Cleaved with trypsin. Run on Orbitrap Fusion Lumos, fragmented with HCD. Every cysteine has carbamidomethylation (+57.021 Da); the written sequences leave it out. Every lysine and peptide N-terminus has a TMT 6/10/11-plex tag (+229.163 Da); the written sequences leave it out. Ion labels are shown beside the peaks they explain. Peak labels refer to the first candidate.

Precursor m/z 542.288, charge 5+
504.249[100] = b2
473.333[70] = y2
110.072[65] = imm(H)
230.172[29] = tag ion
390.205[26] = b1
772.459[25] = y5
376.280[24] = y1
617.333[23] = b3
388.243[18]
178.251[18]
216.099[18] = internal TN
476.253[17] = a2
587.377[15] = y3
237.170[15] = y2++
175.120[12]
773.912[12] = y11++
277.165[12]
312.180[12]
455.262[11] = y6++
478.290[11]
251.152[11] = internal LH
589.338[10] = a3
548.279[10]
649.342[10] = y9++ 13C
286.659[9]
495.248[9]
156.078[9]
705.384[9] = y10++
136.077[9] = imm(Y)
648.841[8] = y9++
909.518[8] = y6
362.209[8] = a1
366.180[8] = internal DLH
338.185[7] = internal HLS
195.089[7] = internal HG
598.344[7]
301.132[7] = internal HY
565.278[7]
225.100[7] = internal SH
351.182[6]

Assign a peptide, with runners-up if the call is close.
CNLTNTDLHLSHYHGQNPK
Confidence: 0.99
Other candidates: none close

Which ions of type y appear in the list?
y1, y2, y3, y5, y6, y9, y10 and y11.

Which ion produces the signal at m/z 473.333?
The signal at m/z 473.333 is annotated y2: the last 2 residues (PK), charge 1+.

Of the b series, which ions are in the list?
b1, b2 and b3.